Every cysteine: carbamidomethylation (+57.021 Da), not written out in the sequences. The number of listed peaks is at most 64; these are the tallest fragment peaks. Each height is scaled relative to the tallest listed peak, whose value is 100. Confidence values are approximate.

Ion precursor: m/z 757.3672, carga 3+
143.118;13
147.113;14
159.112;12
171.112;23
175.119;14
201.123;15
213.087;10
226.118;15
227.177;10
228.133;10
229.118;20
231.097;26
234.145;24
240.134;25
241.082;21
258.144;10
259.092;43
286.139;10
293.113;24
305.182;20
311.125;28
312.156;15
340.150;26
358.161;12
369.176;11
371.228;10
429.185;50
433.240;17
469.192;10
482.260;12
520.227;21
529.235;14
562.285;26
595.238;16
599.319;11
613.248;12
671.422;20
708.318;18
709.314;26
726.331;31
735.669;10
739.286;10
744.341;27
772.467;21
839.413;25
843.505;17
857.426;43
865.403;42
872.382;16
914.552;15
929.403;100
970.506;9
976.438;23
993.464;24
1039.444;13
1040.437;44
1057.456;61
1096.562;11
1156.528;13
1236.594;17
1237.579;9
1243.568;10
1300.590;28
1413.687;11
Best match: EEVEGSLLLGSVQGYM[Oxidation]EQASK (99%)
Chemical formula: C96H156N24O37S
Theoretical neutral mass: 2269.0784 Da
Precursor error: +0.6 ppm
From protein: Apolipoprotein C-III (Apoc3, P33622)
Cleavage: one end was not made by the enzyme
Order taken from the database: E4-L7
Fragment matches: 929.403 = y8; 1057.456 = y9; 1040.437 = y9-NH3; 259.092 = b2; 857.426 = b8; 865.403 = y8-CH4SO; 726.331 = b7-H2O; 1300.590 = y12; 744.341 = b7; 340.150 = b3-H2O; 562.285 = y5; 709.314 = y6; 231.097 = a2; 240.134 = int. GSL-H2O; 839.413 = b8-H2O; 234.145 = y2; 993.464 = y9-CH4SO; 171.112 = int. LG; 520.227 = y9-H2O²⁺; 241.082 = b2-H2O; 229.118 = int. EV; 305.182 = y3; 433.240 = y4; 872.382 = y7; 201.123 = int. SL; 529.235 = y9²⁺; 147.113 = y1; 1156.528 = y10; 143.118 = int. LG-CO; 1039.444 = y9-H2O; 613.248 = b6-H2O; 358.161 = b3; 1096.562 = b11-H2O; 227.177 = int. LL; 371.228 = int. GSLL; 228.133 = int. VQ; 1243.568 = y11; 258.144 = int. GSL; 286.139 = int. VEG; 469.192 = b4-H2O; 970.506 = b9

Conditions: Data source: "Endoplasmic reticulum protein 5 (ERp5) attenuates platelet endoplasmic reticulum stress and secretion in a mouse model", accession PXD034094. Material from Mus musculus was analysed. The sample: genotype: wild type; material: platelet releasate; treatment: thrombin 0.5 U/ml; time: 5 min; sex: male. Proteins were digested with trypsin. Acquired on Q Exactive HF with HCD.